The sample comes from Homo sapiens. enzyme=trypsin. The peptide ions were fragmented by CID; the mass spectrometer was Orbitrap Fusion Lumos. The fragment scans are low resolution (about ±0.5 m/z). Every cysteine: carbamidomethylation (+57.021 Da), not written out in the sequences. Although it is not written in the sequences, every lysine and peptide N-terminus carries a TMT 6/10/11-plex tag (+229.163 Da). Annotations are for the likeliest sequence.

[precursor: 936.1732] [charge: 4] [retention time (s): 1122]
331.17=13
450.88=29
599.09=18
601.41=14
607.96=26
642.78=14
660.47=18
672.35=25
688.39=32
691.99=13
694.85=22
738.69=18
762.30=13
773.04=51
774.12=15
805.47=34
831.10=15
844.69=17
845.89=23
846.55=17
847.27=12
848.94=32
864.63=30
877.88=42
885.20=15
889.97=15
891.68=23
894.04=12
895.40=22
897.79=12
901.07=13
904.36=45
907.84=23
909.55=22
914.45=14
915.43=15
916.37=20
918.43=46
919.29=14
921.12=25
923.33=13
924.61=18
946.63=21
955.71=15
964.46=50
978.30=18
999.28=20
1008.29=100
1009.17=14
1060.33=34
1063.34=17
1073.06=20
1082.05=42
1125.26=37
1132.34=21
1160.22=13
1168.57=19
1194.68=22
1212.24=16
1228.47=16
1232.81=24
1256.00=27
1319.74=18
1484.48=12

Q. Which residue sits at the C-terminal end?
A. Lysine, symbol K.

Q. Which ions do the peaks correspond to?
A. {"601.41": "y9++", "688.39": "y11++ +SS", "805.47": "y13++ +SM[+15.9949]", "848.94": "y14++ +S", "877.88": "y15++ +G", "921.12": "y16++ +S", "964.46": "y17++ +S", "1008.29": "y18++ +S", "1125.26": "y20++ +SF", "1168.57": "y21++ +S", "1212.24": "y22++ +S", "1256.00": "y23++ +S", "331.17": "b1 +T", "1060.33": "b8", "1319.74": "b11 +TAS", "907.84": "b16++"}

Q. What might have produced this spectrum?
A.
#1 TPPSSNSCTASSSSFSSSGSSM[+15.9949]SSSQNQHGSSK	0.99

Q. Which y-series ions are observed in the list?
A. y9, y11, y13, y14, y15, y16, y17, y18, y20, y21, y22 and y23.